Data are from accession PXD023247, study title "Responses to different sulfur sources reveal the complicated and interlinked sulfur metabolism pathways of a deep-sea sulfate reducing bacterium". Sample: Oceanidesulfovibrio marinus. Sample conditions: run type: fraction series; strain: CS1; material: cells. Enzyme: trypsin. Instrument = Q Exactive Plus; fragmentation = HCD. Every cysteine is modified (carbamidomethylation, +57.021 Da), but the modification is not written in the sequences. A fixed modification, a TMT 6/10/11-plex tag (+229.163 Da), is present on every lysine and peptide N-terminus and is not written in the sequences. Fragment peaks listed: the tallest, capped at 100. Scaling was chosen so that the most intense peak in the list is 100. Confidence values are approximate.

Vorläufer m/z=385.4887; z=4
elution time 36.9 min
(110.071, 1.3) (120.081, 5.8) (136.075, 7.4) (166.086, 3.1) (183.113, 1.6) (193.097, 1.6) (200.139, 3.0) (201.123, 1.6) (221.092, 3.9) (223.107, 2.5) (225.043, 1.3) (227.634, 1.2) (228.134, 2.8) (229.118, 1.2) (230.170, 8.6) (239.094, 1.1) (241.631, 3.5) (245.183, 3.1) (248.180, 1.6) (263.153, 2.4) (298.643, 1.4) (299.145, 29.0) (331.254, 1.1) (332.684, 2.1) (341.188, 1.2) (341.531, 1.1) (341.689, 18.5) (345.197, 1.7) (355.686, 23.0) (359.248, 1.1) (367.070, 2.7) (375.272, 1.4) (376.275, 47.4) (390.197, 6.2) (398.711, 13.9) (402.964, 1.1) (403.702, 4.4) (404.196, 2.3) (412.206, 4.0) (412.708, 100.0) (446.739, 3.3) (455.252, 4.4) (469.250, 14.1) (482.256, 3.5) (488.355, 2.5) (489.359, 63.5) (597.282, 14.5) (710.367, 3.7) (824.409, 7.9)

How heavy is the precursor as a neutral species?
1537.926 Da, found by subtracting 1.00728 from the m/z and multiplying the difference by 4.

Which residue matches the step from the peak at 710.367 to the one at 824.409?
Gap of 114.042 observed, consistent with residue mass 114.043 for asparagine (N).

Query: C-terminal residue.
Lysine [K].

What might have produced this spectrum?
DHDINLILK
Confidence in the match: 0.99

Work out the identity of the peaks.
412.71: b5++; 489.36: y2; 376.28: y1; 299.15: b3++; 355.69: b4++; 597.28: b3; 469.25: b6++; 230.17: intact tag; 824.41: b5; 403.70: b5-H2O++; 710.37: b4; 482.26: b2; 241.63: b2++; 245.18: y2++; 200.14: internal-IN-CO; 228.13: internal-IN; 404.20: b5-NH3++; 345.20: b1; 201.12: internal-DI-CO; 110.07: imm(H); 229.12: internal-DI; 359.25: y1-NH3

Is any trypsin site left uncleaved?
No, none.

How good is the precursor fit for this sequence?
By calculation the m/z is 385.4881, which means an error of +1.5 ppm.

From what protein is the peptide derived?
Phosphate acetyltransferase (E8L03_10970, A0ABX6NIH9), residues 52 to 60; number of other genes with the same peptide: 1.

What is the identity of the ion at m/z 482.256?
The peak at m/z 482.256 is b2: the first 2 residues (DH), charge 1+.